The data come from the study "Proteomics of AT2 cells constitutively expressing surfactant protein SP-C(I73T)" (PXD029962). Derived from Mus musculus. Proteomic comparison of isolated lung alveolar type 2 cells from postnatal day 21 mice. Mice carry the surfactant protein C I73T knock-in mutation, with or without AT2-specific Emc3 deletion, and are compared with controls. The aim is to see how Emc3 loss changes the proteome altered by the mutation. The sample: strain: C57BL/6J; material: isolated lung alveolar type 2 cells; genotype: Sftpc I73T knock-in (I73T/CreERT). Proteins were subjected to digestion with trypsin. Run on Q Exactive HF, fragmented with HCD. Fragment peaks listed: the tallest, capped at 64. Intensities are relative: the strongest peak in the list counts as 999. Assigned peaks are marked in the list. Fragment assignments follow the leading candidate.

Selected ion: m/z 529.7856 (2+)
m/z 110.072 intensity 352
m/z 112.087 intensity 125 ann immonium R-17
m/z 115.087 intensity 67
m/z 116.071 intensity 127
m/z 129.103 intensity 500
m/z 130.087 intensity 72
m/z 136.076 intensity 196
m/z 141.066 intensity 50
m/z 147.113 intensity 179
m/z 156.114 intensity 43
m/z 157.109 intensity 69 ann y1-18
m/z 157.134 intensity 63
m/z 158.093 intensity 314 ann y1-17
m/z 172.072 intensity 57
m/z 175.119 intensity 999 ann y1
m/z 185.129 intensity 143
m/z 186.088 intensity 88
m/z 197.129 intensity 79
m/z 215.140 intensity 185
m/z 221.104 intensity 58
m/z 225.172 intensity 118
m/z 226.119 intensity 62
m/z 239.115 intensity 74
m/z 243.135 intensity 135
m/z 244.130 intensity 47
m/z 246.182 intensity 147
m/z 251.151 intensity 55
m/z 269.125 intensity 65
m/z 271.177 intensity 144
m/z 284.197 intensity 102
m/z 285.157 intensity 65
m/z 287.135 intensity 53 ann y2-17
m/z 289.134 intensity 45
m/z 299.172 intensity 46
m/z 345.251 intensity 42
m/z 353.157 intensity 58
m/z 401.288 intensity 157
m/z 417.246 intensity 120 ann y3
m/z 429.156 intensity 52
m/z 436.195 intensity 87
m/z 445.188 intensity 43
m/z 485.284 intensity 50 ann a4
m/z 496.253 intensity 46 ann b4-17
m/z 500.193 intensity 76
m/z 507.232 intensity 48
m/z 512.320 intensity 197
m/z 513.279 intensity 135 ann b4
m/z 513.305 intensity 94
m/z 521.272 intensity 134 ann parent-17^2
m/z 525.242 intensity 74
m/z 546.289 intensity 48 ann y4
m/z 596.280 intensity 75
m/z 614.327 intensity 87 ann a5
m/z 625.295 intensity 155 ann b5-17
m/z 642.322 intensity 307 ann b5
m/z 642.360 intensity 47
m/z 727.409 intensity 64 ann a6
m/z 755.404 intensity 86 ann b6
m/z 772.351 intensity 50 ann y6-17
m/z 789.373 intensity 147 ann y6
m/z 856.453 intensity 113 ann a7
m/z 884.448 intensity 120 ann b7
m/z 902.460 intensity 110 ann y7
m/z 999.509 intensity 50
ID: RINEEIER
Match confidence: 85%
Runners-up: RLNEELER (prob. 15%)
PTMs: none; Error: +4.7 ppm; Backbone bonds with an ion: 6 of 7; Measured neutral mass: 1057.557 Da; Residues the ladder does not order: N3-E4